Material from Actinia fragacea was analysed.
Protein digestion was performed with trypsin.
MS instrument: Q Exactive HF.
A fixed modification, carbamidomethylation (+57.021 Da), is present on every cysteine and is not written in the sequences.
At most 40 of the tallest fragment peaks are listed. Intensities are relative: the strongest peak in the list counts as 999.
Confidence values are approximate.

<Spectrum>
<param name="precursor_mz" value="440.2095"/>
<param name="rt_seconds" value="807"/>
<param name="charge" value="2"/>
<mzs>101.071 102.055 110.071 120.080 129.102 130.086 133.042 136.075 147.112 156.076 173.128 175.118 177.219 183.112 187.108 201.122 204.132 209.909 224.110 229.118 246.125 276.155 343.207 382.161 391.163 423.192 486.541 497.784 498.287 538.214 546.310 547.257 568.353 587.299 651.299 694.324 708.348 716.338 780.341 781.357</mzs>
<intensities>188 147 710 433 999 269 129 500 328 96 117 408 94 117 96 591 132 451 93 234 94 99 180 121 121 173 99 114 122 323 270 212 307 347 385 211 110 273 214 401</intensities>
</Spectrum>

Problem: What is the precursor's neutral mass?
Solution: Neutral mass = 2 × (m/z − 1.00728) = 878.404 Da.

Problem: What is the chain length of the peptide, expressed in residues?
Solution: A total of 7 residues.

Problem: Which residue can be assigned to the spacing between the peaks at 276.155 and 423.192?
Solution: Here the gap is 147.037, a match for methionine (M) with oxidation with its residue mass of 147.035.

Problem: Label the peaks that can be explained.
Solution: y1 (147.11), y2 (276.16), y3 (423.19), y4 (538.21), y5 (651.30), y6 (780.34), b2 (229.12), y1-H2O (129.10), y1-NH3 (130.09), y5-CH4SO (587.30), y6-CH4SO (716.34), y6-NH3 2+ (382.16), a2 (201.12), E immonium (102.06)

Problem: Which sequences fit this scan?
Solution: VEIDM(+15.99)EK (very strong)

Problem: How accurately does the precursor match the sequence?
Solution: m/z (calc) = 440.2100; error = -1.2 ppm.

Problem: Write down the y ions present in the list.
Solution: y1, y2, y3, y4, y5 and y6.

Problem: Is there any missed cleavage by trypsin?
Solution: None.

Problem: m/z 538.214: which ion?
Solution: What appears at m/z 538.214 is y4, namely the last 4 residues (DMEK), charge 1+.